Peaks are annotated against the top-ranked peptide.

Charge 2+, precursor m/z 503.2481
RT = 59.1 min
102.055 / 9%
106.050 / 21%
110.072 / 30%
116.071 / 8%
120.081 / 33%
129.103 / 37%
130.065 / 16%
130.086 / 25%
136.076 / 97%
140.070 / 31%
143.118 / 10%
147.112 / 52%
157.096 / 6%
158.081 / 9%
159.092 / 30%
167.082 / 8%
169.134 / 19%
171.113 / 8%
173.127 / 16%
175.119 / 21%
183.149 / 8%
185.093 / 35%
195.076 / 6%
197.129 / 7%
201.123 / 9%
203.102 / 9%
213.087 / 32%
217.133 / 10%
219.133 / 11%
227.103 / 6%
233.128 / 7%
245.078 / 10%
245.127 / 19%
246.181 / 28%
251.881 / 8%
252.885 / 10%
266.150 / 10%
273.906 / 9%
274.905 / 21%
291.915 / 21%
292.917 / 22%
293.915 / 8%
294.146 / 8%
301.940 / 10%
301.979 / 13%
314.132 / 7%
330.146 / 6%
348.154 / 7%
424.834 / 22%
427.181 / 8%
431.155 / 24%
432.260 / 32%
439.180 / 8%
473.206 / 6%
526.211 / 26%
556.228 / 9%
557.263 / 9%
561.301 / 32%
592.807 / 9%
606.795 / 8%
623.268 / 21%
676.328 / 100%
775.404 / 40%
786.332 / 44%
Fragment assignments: y1 +K (147.112), y2 +V (246.181), y3 +W (432.260), y4 +E (561.301), y5 +D (676.328), y6 +V (775.404), y1-H2O (129.103), y1-NH3 (130.086), b2-H2O (213.087), b4-H2O (427.181), b5-H2O (556.228), a1 (102.055), a2 (203.102), int(DEW) (431.155), Imm-W (159.092)
Possible identities:
  ETVDEWVK: 0.99
Mods: none
Calculated mass: 1004.4815 Da
Precursor mass error: +0.2 ppm
Intensity explained: 38%
Measured neutral mass: 1004.482 Da
Order not fixed by the main ion series: E1-T2

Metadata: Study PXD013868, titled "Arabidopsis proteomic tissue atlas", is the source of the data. The sample was taken from Arabidopsis thaliana. Conditions of this sample: strain: Columbia-0; genotype: wild type. The sample was digested using trypsin. These are HCD spectra acquired on Q Exactive HF.